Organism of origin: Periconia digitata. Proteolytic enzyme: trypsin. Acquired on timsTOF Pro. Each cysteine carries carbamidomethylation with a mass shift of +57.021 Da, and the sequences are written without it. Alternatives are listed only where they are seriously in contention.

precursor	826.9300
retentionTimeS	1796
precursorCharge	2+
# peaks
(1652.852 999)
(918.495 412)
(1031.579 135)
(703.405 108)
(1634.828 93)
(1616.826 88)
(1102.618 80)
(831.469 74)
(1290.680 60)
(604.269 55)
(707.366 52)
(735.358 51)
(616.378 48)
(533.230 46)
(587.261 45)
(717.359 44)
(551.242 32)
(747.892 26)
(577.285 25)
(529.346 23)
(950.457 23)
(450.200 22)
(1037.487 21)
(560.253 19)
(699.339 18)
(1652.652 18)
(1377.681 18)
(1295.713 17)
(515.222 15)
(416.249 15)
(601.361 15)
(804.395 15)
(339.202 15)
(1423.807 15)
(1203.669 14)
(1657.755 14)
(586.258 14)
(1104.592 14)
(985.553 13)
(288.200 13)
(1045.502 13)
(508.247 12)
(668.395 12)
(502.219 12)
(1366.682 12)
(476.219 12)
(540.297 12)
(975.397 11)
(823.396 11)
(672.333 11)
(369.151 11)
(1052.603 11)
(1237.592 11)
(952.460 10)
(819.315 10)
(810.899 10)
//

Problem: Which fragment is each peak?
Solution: 288.200 [y2] | 529.346 [y4] | 616.378 [y5] | 703.405 [y6] | 831.469 [y7] | 918.495 [y8] | 1031.579 [y9] | 1102.618 [y10] | 1203.669 [y11] | 1290.680 [y12] | 747.892 [y14^2+] | 450.200 [b5] | 551.242 [b6] | 735.358 [b8] | 950.457 [b10] | 1037.487 [b11] | 1237.592 [b13] | 533.230 [b6-H2O] | 604.269 [b7-H2O] | 717.359 [b8-H2O] | 804.395 [b9-H2O] | 707.366 [a8] | 1652.852 [p]

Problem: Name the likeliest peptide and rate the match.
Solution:
* GTGFSTAISQSSLQLR, confident

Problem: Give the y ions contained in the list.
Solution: y2, y4, y5, y6, y7, y8, y9, y10, y11, y12 and y14.

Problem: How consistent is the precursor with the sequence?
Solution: Using the theoretical m/z of 826.9338, one obtains an error of -4.5 ppm.

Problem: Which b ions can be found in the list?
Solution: b5, b6, b8, b10, b11 and b13.

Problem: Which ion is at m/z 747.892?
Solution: The annotation at m/z 747.892 is y14^2+, which stands for the last 14 residues (GFSTAISQSSLQLR), charge 2+.